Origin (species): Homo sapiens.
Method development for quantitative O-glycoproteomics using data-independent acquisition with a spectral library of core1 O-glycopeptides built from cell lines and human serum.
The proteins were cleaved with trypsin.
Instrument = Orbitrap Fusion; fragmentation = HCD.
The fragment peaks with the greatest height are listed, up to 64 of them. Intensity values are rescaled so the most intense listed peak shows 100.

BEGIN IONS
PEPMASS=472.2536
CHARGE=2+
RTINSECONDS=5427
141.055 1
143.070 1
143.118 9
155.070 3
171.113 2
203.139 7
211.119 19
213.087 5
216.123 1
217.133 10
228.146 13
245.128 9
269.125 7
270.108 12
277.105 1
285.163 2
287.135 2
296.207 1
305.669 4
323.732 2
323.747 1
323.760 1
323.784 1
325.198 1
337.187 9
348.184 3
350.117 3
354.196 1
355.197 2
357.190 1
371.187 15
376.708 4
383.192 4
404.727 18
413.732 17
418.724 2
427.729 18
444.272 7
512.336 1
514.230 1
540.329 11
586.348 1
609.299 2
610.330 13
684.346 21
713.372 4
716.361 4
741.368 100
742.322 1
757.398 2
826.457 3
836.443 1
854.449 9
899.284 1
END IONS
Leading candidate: ARPFPDGLA
Confidence: 98%
Modified residues: none
Molecular formula: C43H66N12O12
Error: +0.4 ppm
Share of listed intensity explained: 69%
Bond coverage: 6 of 8
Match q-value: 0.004
From protein: Elongation factor 2 (EEF2, P13639)
Residues: 606-614
Residues whose order the peaks leave open: A1-R2, F4-P5
Explained peaks: 203.139 y(2), 716.361 y(7), 228.146 b(2), 325.198 b(3), 285.163 b(5)++, 684.346 b(6), 741.368 b(7), 371.187 b(7)++, 854.449 b(8), 427.729 b(8)++, 211.119 b(2)-NH3, 836.443 b(8)-H2O, 418.724 b(8)-H2O++, 713.372 a(7), 826.457 a(8), 143.118 internal GL-CO, 171.113 internal GL, 213.087 internal PD, 217.133 internal PF-CO, 245.128 internal PF, 270.108 internal PDG, 383.192 internal PDGL, 514.230 internal PFPDG